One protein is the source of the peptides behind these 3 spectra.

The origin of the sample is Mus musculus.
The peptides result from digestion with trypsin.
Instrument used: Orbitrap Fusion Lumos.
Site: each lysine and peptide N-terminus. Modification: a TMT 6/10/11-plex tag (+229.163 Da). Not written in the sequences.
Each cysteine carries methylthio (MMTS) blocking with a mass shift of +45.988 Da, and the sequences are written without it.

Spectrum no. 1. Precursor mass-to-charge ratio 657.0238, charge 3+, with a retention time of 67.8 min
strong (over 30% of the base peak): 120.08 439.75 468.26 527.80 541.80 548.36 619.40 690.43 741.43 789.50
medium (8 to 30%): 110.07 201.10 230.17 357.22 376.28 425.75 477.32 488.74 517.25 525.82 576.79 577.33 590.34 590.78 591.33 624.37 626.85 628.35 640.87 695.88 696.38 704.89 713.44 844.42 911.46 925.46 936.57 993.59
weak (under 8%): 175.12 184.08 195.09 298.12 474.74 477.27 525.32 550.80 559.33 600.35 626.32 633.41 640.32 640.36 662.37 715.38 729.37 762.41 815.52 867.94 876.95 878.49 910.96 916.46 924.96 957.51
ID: SLES[Phospho]LHGFVAAATK
Certainty: 0.98
Fragment assignments:
* 376.28 = y1
* 477.32 = y2
* 548.36 = y3
* 619.40 = y4
* 690.43 = y5
* 789.50 = y6
* 936.57 = y7
* 993.59 = y8
* 559.33 = b3
* 488.74 = b6²⁺
* 517.25 = b7²⁺
* 590.78 = b8²⁺
* 640.32 = b9²⁺
* 628.35 = b4-H3PO4
* 741.43 = b5-H3PO4
* 878.49 = b6-H3PO4
* 439.75 = b6-H3PO4²⁺
* 468.26 = b7-H3PO4²⁺
* 541.80 = b8-H3PO4²⁺
* 591.33 = b9-H3PO4²⁺
* 626.85 = b10-H3PO4²⁺
* 662.37 = b11-H3PO4²⁺
* 624.37 = precursor-H3PO4³⁺
* 195.09 = int(HG)
* 110.07 = immonium H
* 120.08 = immonium F
* 230.17 = whole tag

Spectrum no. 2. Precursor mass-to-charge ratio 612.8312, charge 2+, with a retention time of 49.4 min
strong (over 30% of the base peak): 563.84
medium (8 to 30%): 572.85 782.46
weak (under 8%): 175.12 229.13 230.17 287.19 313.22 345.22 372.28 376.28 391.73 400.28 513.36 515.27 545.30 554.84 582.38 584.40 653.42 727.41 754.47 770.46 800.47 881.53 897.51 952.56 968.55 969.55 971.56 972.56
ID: GLLS[Phospho]AEVAR
Certainty: 0.99
Fragment assignments:
* 175.12 = y1
* 345.22 = y3
* 545.30 = y5
* 287.19 = b1
* 400.28 = b2
* 513.36 = b3
* 229.13 = y2-NH3
* 727.41 = y7-H3PO4
* 582.38 = b4-H3PO4
* 653.42 = b5-H3PO4
* 782.46 = b6-H3PO4
* 881.53 = b7-H3PO4
* 952.56 = b8-H3PO4
* 372.28 = a2
* 563.84 = precursor-H3PO4²⁺
* 230.17 = whole tag

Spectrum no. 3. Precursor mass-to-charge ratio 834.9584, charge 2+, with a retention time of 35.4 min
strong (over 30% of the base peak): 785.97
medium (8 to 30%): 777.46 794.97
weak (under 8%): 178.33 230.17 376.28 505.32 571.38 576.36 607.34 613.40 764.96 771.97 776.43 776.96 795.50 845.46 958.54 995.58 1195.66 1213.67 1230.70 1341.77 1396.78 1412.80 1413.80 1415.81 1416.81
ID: GVARLS[Phospho]AEAEK
Certainty: 0.99
Fragment assignments:
* 376.28 = y1
* 505.32 = y2
* 576.36 = y3
* 776.43 = y5
* 613.40 = b4
* 845.46 = y6-H3PO4
* 958.54 = y7-H3PO4
* 795.50 = b6-H3PO4
* 995.58 = b8-H3PO4
* 1195.66 = b10-H3PO4
* 785.97 = precursor-H3PO4²⁺
* 230.17 = whole tag

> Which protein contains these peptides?
Plectin (Plec, Q9QXS1).